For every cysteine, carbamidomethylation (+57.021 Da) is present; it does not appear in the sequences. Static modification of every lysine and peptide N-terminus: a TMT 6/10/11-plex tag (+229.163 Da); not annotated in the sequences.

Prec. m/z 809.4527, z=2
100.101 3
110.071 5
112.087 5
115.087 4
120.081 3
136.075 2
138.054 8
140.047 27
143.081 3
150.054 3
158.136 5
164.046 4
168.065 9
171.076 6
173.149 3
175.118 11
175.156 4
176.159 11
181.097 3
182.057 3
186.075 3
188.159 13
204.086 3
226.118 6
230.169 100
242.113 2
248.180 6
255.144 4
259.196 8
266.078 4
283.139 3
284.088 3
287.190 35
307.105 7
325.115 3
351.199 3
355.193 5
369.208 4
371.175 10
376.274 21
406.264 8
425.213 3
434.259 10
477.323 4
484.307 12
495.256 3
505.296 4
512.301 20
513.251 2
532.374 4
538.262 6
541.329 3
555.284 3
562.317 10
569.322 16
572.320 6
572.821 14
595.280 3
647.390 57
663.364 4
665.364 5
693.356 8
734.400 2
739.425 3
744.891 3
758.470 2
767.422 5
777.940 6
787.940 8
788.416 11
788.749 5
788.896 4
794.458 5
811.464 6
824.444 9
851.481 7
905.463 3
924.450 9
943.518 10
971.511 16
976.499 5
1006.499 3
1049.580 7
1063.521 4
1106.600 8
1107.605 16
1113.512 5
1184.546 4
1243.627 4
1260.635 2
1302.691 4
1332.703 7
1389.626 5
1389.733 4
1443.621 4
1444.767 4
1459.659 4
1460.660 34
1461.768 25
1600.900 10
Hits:
  GPQGPTGFP(ox)GTK (leaning)
Neutral mass: 1616.891 Da
Peak assignments: y1 (376.274), y2 (477.323), y4 (647.390), y5 (794.458), y6 (851.481), y8 (1049.580), y9 (1106.600), b1 (287.190), b3 (512.301), b4 (569.322), b6 (767.422), b7 (824.444), b8 (971.511), a1 (259.196), a3 (484.307), a4 (541.329), a6 (739.425), a8 (943.518), PQG internal (283.139), PQGPTG internal (538.262), immonium F (120.081), whole tag (230.169)

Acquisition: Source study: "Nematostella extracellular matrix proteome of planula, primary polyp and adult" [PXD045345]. Species of origin: Nematostella vectensis. Recorded for this sample: material: decellularized mesoglea (extracellular matrix). The proteins had been digested by trypsin. Instrument of acquisition: Q Exactive.